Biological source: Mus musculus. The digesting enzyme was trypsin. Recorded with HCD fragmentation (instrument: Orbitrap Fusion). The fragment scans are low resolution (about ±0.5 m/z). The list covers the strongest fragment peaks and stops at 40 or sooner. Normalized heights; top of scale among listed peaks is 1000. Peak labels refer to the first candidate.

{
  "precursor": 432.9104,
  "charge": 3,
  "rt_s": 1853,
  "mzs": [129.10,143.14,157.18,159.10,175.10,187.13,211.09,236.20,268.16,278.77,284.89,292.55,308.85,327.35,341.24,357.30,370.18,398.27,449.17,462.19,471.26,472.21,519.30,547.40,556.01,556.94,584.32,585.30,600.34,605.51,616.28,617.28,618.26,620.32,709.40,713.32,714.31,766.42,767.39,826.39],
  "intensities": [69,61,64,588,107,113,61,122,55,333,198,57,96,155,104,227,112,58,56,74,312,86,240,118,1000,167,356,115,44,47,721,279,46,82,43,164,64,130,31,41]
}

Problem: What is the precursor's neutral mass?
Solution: By the relation M = (m/z − 1.00728) × 3, M is 1295.709 Da.

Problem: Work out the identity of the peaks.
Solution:
556.01  y9²⁺
616.28  y5
159.10  immonium W
584.32  b5
471.26  b4
617.28  y5 iso1
519.30  y4
357.30  y6²⁺
713.32  y6
236.20  b4²⁺
585.30  b5 iso1
187.13  b2
175.10  y1
341.24  b6²⁺
308.85  y5²⁺
472.21  b4 iso1
462.19  y3
157.18  y1-H2O
714.31  y6 iso1
292.55  b5²⁺
605.51  y10²⁺
826.39  y7

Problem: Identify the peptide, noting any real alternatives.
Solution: SVQRLPPGWTR
Match confidence: very strong, 99%

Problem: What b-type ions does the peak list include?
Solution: b2, b4, b5 and b6.